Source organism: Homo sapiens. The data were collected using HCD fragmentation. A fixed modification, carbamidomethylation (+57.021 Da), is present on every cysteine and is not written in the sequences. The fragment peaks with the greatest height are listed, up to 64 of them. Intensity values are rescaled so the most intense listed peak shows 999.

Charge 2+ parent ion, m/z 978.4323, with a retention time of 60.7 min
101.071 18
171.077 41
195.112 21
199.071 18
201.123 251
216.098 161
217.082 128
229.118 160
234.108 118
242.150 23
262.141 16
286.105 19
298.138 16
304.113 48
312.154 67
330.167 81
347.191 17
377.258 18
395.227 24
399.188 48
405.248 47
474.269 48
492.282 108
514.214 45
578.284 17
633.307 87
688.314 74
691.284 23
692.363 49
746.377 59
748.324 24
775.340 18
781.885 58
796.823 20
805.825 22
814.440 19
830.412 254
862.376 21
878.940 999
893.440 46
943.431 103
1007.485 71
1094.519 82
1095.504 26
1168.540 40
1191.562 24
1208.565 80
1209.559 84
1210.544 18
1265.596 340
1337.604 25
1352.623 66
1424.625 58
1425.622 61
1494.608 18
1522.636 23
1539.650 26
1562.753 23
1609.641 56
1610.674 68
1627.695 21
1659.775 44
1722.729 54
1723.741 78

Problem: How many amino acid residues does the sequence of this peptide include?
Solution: The peptide has 17 residues.

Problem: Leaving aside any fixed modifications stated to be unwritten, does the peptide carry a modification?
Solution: No modification to report.

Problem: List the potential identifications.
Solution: DITSDSENSNFRNEIQS
Probability correct: 0.99
Close rivals: none in contention

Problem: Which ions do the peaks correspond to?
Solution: 201.123 (a_2+); 216.098 (y_2-H2O+); 229.118 (b_2+); 217.082 (y_2-NH3+); 234.108 (y_2+); 1209.559 (y_10+ isotope); 1094.519 (y_9+); 330.167 (b_3+); 1208.565 (y_10+); 1723.741 (b_15+ isotope); 1007.485 (y_8+); 312.154 (b_3-H2O+); 1425.622 (y_12+ isotope); 746.377 (y_6+); 1424.625 (y_12+); 1609.641 (b_14+); 1722.729 (b_15+); 399.188 (b_4-H2O+); 304.113 (internal TSD); 893.440 (y_7+); 514.214 (b_5-H2O+); 1539.650 (y_13+); 1337.604 (y_11+); 1522.636 (y_13-NH3+); 796.823 (b_14-NH3++); 101.071 (Imm-Q); 347.191 (y_3+)

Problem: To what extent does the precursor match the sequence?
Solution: Calculated m/z: 978.4325; error: -0.2 ppm.